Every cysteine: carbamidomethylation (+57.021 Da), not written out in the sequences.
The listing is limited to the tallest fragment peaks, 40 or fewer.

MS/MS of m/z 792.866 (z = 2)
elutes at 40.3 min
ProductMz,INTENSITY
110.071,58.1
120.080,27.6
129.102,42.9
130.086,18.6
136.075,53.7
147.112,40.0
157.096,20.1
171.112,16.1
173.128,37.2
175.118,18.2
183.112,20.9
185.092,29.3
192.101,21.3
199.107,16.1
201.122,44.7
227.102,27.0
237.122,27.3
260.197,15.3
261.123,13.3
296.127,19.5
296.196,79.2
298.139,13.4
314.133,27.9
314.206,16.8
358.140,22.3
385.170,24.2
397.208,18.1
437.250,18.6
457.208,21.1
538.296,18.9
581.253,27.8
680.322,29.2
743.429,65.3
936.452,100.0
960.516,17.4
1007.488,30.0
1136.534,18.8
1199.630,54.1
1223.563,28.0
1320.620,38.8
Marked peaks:
136.075  Y immonium
175.118  y1+
237.122  a2+
298.139  int. EAP
314.133  int. PSE
385.170  int. PSEA
538.296  y4+
936.452  y7+
1007.488  y8+
1136.534  y9+
1223.563  y10+
1320.620  y11+
Candidate peptides:
- YTPSEAPWDLYSR (almost certain, 99%)
PTMs: none
Molecular formula: C73H101N17O23
Theoretical neutral mass: 1583.7256 Da
Bond coverage: 7 of 12
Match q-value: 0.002
Order not fixed by the main ion series: Y1-T2, P7-D9, L10-S12

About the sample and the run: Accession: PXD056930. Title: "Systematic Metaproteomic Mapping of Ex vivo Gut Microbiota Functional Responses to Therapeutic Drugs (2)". The study tests how 312 therapeutic compounds affect the metaproteomes of six ex vivo cultured human gut microbiota, looking at functional redundancy and antimicrobial resistance proteins. This deposit holds two label-free runs from the drug-screen plates. Conditions of this sample: organism: human gut metagenome; material: feces (ex vivo cultured gut microbiota). Protein cleavage by trypsin. Measured on Orbitrap Exploris 480 (HCD).